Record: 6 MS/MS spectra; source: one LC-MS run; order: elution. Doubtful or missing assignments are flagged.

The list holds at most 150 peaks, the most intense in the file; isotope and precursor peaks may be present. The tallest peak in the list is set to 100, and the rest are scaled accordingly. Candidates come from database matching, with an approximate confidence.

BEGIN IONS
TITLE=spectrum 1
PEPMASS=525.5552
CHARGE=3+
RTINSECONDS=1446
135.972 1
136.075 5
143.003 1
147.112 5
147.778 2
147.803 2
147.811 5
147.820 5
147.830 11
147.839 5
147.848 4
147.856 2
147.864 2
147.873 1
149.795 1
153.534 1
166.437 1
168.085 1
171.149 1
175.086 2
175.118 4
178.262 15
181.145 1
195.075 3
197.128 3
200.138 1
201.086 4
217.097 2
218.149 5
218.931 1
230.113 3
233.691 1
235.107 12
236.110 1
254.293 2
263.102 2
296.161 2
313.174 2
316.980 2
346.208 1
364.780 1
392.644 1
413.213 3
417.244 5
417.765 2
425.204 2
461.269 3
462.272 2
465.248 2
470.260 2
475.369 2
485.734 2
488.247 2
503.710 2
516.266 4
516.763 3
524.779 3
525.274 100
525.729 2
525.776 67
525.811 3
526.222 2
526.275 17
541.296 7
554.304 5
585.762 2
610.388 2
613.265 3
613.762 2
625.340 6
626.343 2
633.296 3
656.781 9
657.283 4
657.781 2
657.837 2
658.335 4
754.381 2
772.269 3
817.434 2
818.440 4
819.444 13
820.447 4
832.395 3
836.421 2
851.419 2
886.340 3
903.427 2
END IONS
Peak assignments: [(147.112, "y1 +K"), (218.149, "y2 +A"), (541.296, "y5 +PPE"), (613.265, "y11 2+"), (656.781, "y12 2+ +S"), (263.102, "b2 +DF"), (200.138, "y2-H2O"), (235.107, "a2"), (236.110, "a2 13C"), (613.762, "y11 2+ 13C"), (657.283, "y12 2+ 13C"), (657.781, "y12 2+ 13C2")]
Assignment: DFSGNESC[Carbamidomethyl]HPPEAK (probable, 90%)
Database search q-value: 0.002 | Stretches of unproven order: D1-F2, G4-H9, P10-E12

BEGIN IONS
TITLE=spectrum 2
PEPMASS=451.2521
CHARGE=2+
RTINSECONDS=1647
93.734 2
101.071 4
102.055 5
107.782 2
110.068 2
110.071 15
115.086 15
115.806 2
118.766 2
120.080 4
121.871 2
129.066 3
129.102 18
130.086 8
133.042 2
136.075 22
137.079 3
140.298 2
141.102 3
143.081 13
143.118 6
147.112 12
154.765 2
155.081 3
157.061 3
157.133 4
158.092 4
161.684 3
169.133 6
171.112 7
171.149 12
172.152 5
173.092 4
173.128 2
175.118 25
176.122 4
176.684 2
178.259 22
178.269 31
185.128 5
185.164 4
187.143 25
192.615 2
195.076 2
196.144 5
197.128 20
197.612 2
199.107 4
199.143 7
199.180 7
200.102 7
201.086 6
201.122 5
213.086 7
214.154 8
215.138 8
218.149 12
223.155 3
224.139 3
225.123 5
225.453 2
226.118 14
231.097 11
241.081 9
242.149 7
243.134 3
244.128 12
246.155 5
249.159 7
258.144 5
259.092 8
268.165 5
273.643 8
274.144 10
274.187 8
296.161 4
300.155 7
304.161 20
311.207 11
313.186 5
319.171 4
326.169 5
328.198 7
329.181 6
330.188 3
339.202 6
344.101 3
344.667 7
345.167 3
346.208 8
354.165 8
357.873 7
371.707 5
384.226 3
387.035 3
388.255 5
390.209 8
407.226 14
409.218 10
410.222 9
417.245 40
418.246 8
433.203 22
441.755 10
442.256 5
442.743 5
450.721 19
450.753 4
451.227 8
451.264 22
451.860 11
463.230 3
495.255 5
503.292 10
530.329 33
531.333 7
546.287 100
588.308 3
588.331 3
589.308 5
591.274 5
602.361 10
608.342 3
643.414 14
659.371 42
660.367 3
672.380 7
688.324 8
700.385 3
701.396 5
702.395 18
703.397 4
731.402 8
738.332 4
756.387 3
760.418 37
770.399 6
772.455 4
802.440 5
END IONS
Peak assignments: [(147.112, "y1 +K"), (218.149, "y2 +A"), (346.208, "y3 +Q"), (417.245, "y4 +A"), (530.329, "y5 +L"), (643.414, "y6 +I"), (772.455, "y7 +E"), (259.092, "b2 +EE"), (129.102, "y1-H2O"), (130.086, "y1-NH3"), (201.122, "y2-NH3"), (328.198, "y3-H2O"), (329.181, "y3-NH3"), (241.081, "b2-H2O"), (354.165, "b3-H2O"), (102.055, "a1"), (231.097, "a2"), (442.743, "p-NH3 2+"), (101.071, "imm(Q)"), (418.246, "y4 13C"), (531.333, "y5 13C")]
Assignment: EEILAQAK (secure, 99%)
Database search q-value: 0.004 | Stretches of unproven order: none

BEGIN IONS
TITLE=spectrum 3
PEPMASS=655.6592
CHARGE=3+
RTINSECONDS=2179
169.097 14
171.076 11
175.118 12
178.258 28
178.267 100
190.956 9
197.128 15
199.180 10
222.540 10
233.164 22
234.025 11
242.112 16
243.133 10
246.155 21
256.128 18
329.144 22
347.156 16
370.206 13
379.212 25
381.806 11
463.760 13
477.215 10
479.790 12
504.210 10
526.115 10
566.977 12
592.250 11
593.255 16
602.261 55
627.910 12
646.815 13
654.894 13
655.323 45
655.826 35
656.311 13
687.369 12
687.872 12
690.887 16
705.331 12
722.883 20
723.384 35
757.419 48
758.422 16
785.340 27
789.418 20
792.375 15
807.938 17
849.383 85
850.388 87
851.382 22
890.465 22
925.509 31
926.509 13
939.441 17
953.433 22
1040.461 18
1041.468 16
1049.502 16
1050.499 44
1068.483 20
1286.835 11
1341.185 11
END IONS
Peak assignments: [(175.118, "y1 +R"), (757.419, "y7"), (379.212, "y7 2+"), (925.509, "y9 +PA"), (785.340, "b7"), (953.433, "b9 +PA"), (477.215, "b9 2+"), (1040.461, "b10 +S"), (370.206, "y7-H2O 2+"), (242.112, "internal PSG"), (256.128, "internal PAS"), (758.422, "y7 13C"), (926.509, "y9 13C"), (1041.468, "b10 13C")]
Assignment: EESRDPAPASPAPSGVEIR (probable, 90%)
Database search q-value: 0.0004 | Stretches of unproven order: E1-A7, P8-A9, P11-A12, P13-I18
Apparently also in the isolation window: TSASIGSLC[Carbamidomethyl]ADAR, charge 2, m/z 654.81; its peaks: y2 246.155, b4 347.156, y5 592.250, y6 705.331, y8 849.383, y10 1049.502

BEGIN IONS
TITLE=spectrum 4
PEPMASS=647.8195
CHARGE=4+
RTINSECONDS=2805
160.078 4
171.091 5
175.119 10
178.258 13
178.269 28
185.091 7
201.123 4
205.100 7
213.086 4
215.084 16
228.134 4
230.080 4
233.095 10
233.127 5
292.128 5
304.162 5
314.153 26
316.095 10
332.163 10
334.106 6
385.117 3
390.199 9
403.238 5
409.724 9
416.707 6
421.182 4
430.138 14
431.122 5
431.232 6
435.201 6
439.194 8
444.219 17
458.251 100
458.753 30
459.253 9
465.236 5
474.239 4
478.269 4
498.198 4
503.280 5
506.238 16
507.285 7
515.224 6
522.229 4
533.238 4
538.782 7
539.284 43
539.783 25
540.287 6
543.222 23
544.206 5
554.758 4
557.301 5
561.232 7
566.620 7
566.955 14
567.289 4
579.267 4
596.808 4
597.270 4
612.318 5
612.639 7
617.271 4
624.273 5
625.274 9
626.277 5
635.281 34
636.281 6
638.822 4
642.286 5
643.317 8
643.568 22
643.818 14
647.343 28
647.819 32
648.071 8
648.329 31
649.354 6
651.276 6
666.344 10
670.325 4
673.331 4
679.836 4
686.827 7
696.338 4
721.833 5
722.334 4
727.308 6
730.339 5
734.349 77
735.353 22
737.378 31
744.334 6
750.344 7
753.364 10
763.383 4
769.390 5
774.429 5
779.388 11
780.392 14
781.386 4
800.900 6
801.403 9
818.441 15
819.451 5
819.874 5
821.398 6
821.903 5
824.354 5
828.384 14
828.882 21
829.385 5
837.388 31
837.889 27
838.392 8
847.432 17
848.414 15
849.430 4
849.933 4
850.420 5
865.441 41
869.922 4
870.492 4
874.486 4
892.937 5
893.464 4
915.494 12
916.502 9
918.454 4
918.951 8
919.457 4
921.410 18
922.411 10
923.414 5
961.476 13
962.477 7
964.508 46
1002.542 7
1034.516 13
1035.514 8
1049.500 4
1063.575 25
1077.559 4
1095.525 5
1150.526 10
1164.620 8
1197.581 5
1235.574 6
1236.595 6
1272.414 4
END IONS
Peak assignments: [(478.269, "y4"), (818.441, "y7 +PKD"), (409.724, "y7 2+"), (915.494, "y8 +P"), (458.251, "y8 2+"), (679.836, "y12 2+"), (821.398, "y14 2+ +PW"), (869.922, "y15 2+ +P"), (918.454, "y16 2+ +P"), (612.639, "y16 3+"), (439.194, "b4"), (625.274, "b5 +W"), (753.364, "b6 +K"), (850.420, "b7 +P"), (474.239, "b8 2+ +P"), (730.339, "b12 2+"), (837.388, "b14 2+ +VD"), (213.086, "b2-H2O"), (421.182, "b4-H2O"), (416.707, "b7-H2O 2+"), (465.236, "b8-H2O 2+"), (721.833, "b12-NH3 2+"), (828.384, "b14-H2O 2+"), (828.882, "b14-NH3 2+"), (643.317, "p-H2O 4+"), (643.568, "p-NH3 4+"), (647.819, "p 4+"), (314.153, "internal TMV-H2O"), (332.163, "internal TMV"), (515.224, "internal WNDV"), (539.284, "internal PPKDT"), (670.325, "internal PPKDTM"), (727.308, "internal PWNDVD"), (458.753, "y8 2+ 13C"), (459.253, "y8 2+ 13C2"), (540.287, "internal PPKDT 13C"), (626.277, "b5 13C"), (643.818, "p-NH3 4+ 13C"), (648.071, "p 4+ 13C"), (722.334, "b12-NH3 2+ 13C"), (819.451, "y7 13C"), (821.903, "y14 2+ 13C"), (829.385, "b14-NH3 2+ 13C"), (837.889, "b14 2+ 13C"), (838.392, "b14 2+ 13C2"), (916.502, "y8 13C"), (918.951, "y16 2+ 13C"), (919.457, "y16 2+ 13C2")]
Assignment: ETAHWKPPPWNDVDPPKDTMVK (probable, 90%)
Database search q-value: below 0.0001 | Stretches of unproven order: E1-H4, P9-W10, N11-D12, V13-D14, P16-D18, T19-K22
Apparently also in the isolation window: EGM[Oxidation]NIVEAMER, charge 2, m/z 647.79; its peaks: y1 175.119, y2 304.162, b3 334.106, y3 435.201, y4 506.238, b5 561.232, y5 635.281, y6 734.349, y7 847.432, y8 961.476

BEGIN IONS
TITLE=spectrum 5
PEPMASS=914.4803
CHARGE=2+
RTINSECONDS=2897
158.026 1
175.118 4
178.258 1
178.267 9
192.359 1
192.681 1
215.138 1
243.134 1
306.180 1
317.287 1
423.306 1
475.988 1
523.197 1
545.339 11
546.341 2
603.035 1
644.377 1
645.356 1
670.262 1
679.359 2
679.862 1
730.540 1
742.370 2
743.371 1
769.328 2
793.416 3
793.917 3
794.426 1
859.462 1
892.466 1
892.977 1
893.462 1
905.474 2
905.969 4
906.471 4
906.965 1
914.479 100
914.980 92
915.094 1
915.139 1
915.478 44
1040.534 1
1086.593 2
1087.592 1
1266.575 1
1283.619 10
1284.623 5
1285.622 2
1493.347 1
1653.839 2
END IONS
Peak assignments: [(175.118, "y1 +R"), (545.339, "y5"), (859.462, "y8 +AQD"), (1086.593, "y10 +NL"), (679.359, "y12 2+ +RD"), (793.416, "y14 2+ +VE"), (243.134, "b2 +LE"), (742.370, "b6"), (1040.534, "b9 +NLA"), (1283.619, "b11 +QD"), (1653.839, "b15"), (215.138, "a2"), (905.474, "p-H2O 2+"), (905.969, "p-NH3 2+"), (914.479, "p 2+"), (546.341, "y5 13C"), (679.862, "y12 2+ 13C"), (743.371, "b6 13C"), (793.917, "y14 2+ 13C"), (906.471, "p-NH3 2+ 13C"), (906.965, "p-NH3 2+ 13C2"), (914.980, "p 2+ 13C"), (915.478, "p 2+ 13C2"), (1087.592, "y10 13C"), (1284.623, "b11 13C"), (1285.622, "b11 13C2")]
Assignment: LEVERDNLAQDLGTVR (probable, 90%)
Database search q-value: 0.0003 | Stretches of unproven order: L1-E2, V3-E4, R5-D6, N7-L8, Q10-D11, L12-V15

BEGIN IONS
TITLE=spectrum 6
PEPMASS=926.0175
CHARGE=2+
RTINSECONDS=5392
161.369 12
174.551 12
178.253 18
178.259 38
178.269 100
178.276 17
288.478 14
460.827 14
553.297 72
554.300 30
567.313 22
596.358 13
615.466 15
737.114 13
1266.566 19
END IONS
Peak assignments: [(553.297, "y5"), (554.300, "y5 13C")]
Assignment: LEQLVSILMASIPPPDK (uncertain, 60%)

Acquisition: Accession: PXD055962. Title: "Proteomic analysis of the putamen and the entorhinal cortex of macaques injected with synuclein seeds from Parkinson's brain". Putamen and entorhinal cortex patches lysed in RIPA; 5 µg protein short SDS-PAGE, in-gel trypsin digestion, peptide extraction; label-free LC-MS/MS on Orbitrap Fusion Lumos. Sample conditions: organism: Papio (baboon). The digestion used trypsin. Fragmentation by HCD; spectra measured on Orbitrap Fusion Lumos.